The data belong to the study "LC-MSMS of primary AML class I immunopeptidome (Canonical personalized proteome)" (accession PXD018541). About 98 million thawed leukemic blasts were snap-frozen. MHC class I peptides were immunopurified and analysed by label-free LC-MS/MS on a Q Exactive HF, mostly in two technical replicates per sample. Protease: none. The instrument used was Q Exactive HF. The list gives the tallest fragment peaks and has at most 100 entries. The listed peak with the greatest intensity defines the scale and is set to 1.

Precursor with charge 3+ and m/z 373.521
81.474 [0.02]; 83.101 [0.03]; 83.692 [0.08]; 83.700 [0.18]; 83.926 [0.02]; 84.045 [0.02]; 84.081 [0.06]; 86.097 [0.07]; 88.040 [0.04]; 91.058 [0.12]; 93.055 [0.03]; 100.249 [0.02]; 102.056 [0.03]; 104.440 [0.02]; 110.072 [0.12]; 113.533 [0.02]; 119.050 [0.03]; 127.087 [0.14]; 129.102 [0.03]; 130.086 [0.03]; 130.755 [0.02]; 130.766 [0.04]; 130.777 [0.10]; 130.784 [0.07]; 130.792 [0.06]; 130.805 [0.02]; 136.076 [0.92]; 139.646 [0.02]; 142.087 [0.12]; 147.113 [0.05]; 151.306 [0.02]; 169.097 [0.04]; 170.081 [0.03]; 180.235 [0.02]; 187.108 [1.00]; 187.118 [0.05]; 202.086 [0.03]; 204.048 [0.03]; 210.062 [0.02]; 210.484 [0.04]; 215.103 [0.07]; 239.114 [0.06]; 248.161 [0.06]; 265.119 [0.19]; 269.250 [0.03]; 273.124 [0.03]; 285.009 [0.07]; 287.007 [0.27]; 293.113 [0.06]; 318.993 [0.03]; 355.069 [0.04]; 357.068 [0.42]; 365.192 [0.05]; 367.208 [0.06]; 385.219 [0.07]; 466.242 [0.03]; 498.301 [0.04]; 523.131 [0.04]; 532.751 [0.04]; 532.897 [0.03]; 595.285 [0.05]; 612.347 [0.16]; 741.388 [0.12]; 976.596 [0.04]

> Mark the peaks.
m/z 147.113: y1 +K
m/z 248.161: y2 +T
m/z 385.219: y3 +H
m/z 498.301: y4 +L
m/z 612.347: y5 +N
m/z 741.388: y6 +E
m/z 215.103: b2 +DV
m/z 129.102: y1-H2O
m/z 130.086: y1-NH3
m/z 367.208: y3-H2O
m/z 88.040: a1
m/z 187.108: a2
m/z 239.114: internal-HT
m/z 265.119: internal-YE-CO
m/z 293.113: internal-YE
m/z 365.192: internal-NLH
m/z 466.242: internal-NLHT
m/z 84.045: immonium E-H2O
m/z 84.081: immonium K-NH3
m/z 86.097: immonium L/I
m/z 102.056: immonium E
m/z 110.072: immonium H
m/z 136.076: immonium Y

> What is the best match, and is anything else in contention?
DVYENLHTK
How sure: 99%
Could also be: none found

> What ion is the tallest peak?
The signal at m/z 187.108 corresponds to a2, namely the first 2 residues (DV), charge 1+, minus CO.

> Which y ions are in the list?
y1, y2, y3, y4, y5 and y6.